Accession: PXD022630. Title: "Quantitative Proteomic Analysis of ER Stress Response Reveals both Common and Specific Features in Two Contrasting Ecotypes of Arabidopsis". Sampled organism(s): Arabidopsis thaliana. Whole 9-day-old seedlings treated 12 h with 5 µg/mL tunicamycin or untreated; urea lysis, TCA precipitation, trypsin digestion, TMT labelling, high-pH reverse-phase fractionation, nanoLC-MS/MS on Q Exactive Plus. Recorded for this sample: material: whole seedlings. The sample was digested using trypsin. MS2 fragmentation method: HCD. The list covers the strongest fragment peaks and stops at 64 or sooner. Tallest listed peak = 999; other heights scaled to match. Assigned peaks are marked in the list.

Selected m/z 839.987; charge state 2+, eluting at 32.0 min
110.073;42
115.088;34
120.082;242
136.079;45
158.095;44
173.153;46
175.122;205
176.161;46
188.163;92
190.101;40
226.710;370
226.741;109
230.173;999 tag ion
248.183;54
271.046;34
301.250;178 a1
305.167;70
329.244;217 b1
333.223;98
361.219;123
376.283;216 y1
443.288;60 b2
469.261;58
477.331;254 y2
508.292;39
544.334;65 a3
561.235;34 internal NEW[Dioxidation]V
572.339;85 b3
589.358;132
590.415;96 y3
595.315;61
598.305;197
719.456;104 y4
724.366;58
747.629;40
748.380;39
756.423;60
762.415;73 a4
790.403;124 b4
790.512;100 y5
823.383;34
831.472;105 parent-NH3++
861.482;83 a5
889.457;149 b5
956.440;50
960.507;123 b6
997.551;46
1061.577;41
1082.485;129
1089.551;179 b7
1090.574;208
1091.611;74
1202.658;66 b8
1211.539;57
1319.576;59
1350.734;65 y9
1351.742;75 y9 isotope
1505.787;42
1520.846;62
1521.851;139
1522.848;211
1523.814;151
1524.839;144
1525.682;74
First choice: [TMT6plex]-VNEW[Dioxidation]VAEITK[TMT6plex]
Posterior probability: 90%
Runners-up: nothing close
PTMs: a TMT 6/10/11-plex tag on the N-terminus, dioxidation on W4 and a TMT 6/10/11-plex tag on K10; Chemical formula: C70[13C]8H125N15[15N]2O23; Theoretical neutral mass: 1677.9343 Da; Intensity explained: 47%; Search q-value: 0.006; Observed mass: 1677.959 Da; Order not shown by the fragments: none